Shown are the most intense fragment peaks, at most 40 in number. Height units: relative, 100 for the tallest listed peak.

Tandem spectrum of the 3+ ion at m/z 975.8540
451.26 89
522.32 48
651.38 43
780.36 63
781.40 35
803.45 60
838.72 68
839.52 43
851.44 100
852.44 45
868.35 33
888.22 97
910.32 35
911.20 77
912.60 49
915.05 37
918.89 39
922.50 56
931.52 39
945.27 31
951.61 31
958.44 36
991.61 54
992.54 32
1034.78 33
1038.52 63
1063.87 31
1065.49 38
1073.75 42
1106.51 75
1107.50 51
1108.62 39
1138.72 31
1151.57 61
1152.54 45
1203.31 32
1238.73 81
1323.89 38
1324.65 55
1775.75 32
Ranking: {"[+304.2071]-ISGQIGMDPSSGQLVSGGVAEEAK[+304.2071]": "90%"}
Modifications: a TMTpro tag on the N-terminus and a TMTpro tag on K24 | Error: -0.3 ppm | Matched intensity: 60% | Backbone bonds with an ion: 11 of 23 | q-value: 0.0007 | Species: Homo sapiens | Termini: one end was not made by the enzyme | Order not shown by the fragments: I1-I5, G6-M7, P9-L14, G17-V19
Assignments:
451.26 89 y1
522.32 48 y2
651.38 43 y3
780.36 63 y4
781.40 35 y4 iso1
803.45 60 b5
838.72 68 b14^2+
839.52 43 unknown
851.44 100 y5
852.44 45 y5 iso1
868.35 33 unknown
888.22 97 b15^2+
910.32 35 y16^2+
911.20 77 unknown
912.60 49 unknown
915.05 37 unknown
918.89 39 unknown
922.50 56 b16-18^2+
931.52 39 b16^2+
945.27 31 unknown
951.61 31 unknown
958.44 36 unknown
991.61 54 b7
992.54 32 b7 iso1
1034.78 33 unknown
1038.52 63 b19^2+
1063.87 31 unknown
1065.49 38 unknown
1073.75 42 b20^2+
1106.51 75 b8
1107.50 51 b8 iso1
1108.62 39 unknown
1138.72 31 unknown
1151.57 61 y9
1152.54 45 y9 iso1
1203.31 32 unknown
1238.73 81 unknown
1323.89 38 unknown
1324.65 55 unknown
1775.75 32 unknown

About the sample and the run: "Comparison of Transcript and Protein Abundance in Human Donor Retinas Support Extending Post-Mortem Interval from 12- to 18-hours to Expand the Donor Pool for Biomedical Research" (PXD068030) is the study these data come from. This one is from Homo sapiens. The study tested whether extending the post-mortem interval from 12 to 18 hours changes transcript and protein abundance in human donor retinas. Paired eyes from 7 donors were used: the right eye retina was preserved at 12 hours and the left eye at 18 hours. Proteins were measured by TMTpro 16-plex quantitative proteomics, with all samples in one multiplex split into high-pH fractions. Conditions of this sample: material: retina (macular punch inferior to fovea); mixed in multiplex: post-mortem interval 12 h and 18 h, 7 donors; fraction: high pH fraction 25% acetonitrile. The protein sample was treated with trypsin for digestion. Data were collected with CID fragmentation on Orbitrap Eclipse. Fragment masses are of low resolution, good to about 0.5 m/z.